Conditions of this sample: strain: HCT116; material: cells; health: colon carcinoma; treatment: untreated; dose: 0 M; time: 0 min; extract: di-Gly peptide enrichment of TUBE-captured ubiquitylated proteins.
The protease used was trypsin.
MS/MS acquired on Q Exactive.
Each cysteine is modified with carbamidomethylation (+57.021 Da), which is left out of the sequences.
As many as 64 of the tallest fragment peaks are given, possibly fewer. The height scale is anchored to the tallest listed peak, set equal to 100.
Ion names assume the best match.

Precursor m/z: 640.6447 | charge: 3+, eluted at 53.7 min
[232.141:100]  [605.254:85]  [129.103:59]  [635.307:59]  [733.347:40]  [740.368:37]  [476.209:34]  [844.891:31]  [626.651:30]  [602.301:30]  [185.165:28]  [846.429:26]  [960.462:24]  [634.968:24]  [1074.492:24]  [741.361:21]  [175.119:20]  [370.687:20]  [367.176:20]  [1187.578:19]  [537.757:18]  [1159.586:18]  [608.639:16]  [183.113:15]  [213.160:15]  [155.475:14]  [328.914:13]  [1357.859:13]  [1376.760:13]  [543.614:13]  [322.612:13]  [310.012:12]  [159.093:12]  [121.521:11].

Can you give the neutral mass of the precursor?
The value is 1918.912 Da, the product of (m/z − 1.00728) and 3.

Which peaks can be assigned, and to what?
175.119 (y1); 232.141 (y2); 367.176 (y6²⁺); 370.687 (b5²⁺); 476.209 (y4); 602.301 (y14³⁺); 605.254 (y5); 634.968 (precursor-NH3³⁺); 733.347 (y6); 740.368 (b5); 844.891 (b13²⁺); 846.429 (y7); 960.462 (precursor²⁺); 1074.492 (b8); 1159.586 (a9); 1187.578 (b9)

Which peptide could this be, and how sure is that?
DK(+114.04)RPEGYNLKEEDGR
Est. probability: 99%